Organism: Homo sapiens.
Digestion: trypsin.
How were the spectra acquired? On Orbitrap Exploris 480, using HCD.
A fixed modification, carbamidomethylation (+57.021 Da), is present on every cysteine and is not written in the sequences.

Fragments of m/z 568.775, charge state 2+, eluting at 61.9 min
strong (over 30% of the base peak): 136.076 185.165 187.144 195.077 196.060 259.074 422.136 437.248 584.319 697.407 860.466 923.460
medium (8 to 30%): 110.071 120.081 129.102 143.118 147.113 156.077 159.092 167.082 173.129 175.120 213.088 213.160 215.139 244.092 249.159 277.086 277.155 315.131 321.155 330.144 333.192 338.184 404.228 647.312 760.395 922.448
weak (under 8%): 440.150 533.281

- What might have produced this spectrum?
  EM(ox)YLFVYR, almost certain

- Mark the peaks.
  Imm-F	120.081
Imm-Y	136.076
y1	175.120
b2-CH4SO	213.088
int. YL-CO	249.159
b2-H2O	259.074
b2	277.086
int. YL	277.155
y2-NH3	321.155
y2	338.184
b3-H2O	422.136
y3	437.248
b3	440.150
y4	584.319
y5	697.407
y6	860.466
Probable co-eluting peptide: LVYLNEAWK [z=2] - y1 147.113, b2 213.160, y2 333.192, y3 404.228, y5 647.312, y6 760.395, y7 923.460